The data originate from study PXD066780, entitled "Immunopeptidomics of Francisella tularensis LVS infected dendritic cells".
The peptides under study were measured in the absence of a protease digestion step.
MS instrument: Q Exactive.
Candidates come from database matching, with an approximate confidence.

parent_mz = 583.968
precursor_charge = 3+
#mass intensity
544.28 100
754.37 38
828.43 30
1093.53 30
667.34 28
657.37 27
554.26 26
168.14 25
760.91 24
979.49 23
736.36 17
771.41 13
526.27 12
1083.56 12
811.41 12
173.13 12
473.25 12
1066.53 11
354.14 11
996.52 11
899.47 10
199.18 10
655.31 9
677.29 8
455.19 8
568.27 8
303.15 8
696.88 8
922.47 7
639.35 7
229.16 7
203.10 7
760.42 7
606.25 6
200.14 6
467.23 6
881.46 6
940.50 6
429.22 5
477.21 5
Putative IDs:
#1 VTTDHISPAGNIARNSP (secure)
Modifications: none
Calculated monoisotopic mass: 1748.8806 Da
Matched intensity: 78%
Bonds covered: 10 of 16
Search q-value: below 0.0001
Protein's organism: Mus musculus
Annotation: 203.10 -> y(2), 473.25 -> y(4), 544.28 -> y(5), 657.37 -> y(6), 771.41 -> y(7), 828.43 -> y(8), 899.47 -> y(9), 996.52 -> y(10), 1083.56 -> y(11), 554.26 -> b(5), 667.34 -> b(6), 754.37 -> b(7), 922.47 -> b(9), 979.49 -> b(10), 1093.53 -> b(11), 811.41 -> y(8)-NH3, 881.46 -> y(9)-H2O, 1066.53 -> y(11)-NH3, 736.36 -> b(7)-H2O, 173.13 -> a(2), 526.27 -> a(5), 639.35 -> a(6), 354.14 -> internal-TDH, 429.22 -> internal-ARNS, 455.19 -> internal-TTDH, 467.23 -> internal-TDHI